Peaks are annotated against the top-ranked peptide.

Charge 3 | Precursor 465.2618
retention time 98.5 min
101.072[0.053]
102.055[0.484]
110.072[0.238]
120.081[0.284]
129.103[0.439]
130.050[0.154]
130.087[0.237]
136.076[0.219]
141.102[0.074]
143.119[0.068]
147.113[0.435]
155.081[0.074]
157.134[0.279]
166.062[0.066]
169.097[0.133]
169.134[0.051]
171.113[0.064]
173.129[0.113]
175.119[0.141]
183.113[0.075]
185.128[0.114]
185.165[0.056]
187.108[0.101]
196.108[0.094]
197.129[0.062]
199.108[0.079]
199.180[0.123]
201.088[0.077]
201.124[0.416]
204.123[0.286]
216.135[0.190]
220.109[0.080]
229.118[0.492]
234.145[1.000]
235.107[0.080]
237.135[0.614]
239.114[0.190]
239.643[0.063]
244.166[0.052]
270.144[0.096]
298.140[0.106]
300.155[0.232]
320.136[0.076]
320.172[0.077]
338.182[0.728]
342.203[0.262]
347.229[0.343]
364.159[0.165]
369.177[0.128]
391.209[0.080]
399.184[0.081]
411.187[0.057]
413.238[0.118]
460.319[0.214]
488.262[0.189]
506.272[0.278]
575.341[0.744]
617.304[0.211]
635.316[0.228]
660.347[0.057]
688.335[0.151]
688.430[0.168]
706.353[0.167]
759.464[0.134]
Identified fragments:
m/z 147.113: y1
m/z 234.145: y2
m/z 347.229: y3
m/z 460.319: y4
m/z 575.341: y5
m/z 688.430: y6
m/z 759.464: y7
m/z 237.135: b2
m/z 338.182: b3
m/z 506.272: b5
m/z 635.316: b6
m/z 706.353: b7
m/z 129.103: y1-H2O
m/z 130.087: y1-NH3
m/z 216.135: y2-H2O
m/z 320.172: b3-H2O
m/z 488.262: b5-H2O
m/z 617.304: b6-H2O
m/z 141.102: internal PA-CO
m/z 157.134: internal AI-CO
m/z 169.097: internal PA
m/z 171.113: internal TP-CO
m/z 173.129: internal IS-CO
m/z 183.113: internal IS-H2O
m/z 185.128: internal AI
m/z 199.108: internal TP
m/z 201.088: internal AE
m/z 201.124: internal IS
m/z 229.118: internal ID
m/z 239.114: internal HT
m/z 270.144: internal TPA
m/z 298.140: internal PAE
m/z 300.155: internal AID
m/z 342.203: internal IDL
m/z 369.177: internal PAEA
m/z 413.238: internal AIDL
m/z 102.055: Imm-E
m/z 110.072: Imm-H
First choice: VHTPAEAIDLISK (99%)
Mods: none
Elemental formula: C62H104N16O20
Calculated mass: 1392.7613 Da
Precursor error: +1.6 ppm
Bonds covered: 10 of 12
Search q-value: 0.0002
Species: Caenorhabditis elegans
Neutral mass: 1392.764 Da
Order not fixed by the main ion series: V1-H2, P4-A5

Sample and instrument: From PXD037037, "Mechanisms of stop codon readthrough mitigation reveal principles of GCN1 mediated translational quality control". The study's record names Caenorhabditis elegans and Homo sapiens. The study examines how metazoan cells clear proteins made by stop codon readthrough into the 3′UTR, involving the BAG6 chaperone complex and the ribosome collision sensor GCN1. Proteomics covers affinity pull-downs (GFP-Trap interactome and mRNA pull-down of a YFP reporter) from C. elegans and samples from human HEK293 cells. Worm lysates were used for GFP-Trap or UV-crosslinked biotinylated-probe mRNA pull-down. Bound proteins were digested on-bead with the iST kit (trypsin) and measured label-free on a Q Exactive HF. The digest was prepared with trypsin. Setup: Q Exactive HF, HCD.